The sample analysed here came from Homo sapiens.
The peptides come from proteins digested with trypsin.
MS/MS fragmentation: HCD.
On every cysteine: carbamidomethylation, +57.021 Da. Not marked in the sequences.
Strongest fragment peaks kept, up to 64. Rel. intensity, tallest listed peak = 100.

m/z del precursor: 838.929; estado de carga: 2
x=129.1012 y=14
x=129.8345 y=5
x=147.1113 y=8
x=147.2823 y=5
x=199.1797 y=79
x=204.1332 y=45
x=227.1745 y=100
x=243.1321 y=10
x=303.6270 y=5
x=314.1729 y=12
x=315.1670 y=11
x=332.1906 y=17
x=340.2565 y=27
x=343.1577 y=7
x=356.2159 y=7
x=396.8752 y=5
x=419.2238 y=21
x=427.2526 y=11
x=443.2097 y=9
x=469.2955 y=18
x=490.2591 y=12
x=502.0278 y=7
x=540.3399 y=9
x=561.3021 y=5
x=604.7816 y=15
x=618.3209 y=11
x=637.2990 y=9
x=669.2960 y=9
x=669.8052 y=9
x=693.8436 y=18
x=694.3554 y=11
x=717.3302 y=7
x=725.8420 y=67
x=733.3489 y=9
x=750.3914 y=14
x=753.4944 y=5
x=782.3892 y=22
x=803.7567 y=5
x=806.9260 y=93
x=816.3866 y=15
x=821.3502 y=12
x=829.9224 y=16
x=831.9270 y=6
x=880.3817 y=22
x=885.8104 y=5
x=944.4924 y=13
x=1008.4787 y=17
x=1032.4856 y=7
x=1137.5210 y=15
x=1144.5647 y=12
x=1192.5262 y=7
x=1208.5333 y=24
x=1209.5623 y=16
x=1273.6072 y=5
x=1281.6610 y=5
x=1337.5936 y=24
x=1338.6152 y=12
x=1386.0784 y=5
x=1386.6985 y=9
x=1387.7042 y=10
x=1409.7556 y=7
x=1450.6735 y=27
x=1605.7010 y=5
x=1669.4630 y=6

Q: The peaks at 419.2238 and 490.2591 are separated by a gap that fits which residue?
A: Observed difference: 71.0353. Matching residue: alanine (A). Residue mass: 71.0371.

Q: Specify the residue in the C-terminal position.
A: Lysine, i.e. K.

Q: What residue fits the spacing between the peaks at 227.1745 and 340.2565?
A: Subtraction gives 113.0820, which matches the residue mass of leucine or isoleucine (L/I) (113.0841).

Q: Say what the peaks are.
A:
147.1113  y1+ +K
204.1332  y2+ +G
332.1906  y3+ +Q
419.2238  y4+ +S
490.2591  y5+ +A
561.3021  y6+ +A
618.3209  y7+ +G
733.3489  y8+ +D
880.3817  y9+ +M[Oxidation]
1008.4787  y10+ +K
1137.5210  y11+ +E
604.7816  y12++ +A
1337.5936  y13+ +E
669.2960  y13++
1450.6735  y14+ +L
725.8420  y14++
782.3892  y15++ +I
227.1745  b2+ +II
340.2565  b3+ +L
469.2955  b4+ +E
540.3399  b5+ +A
129.1012  y1-H2O+
315.1670  y3-NH3+
816.3866  y9-CH4SO+
637.2990  y13-CH4SO++
693.8436  y14-CH4SO++
717.3302  y14-NH3++
1281.6610  b13-CH4SO+
199.1797  a2+
806.9260  parent-CH4SO++
829.9224  parent-H2O++
243.1321  int. LE
356.2159  int. ILE
427.2526  int. ILEA
443.2097  int. LEAE

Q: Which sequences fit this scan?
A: {"IILEAEKM[Oxidation]DGAASQGK": "99%"}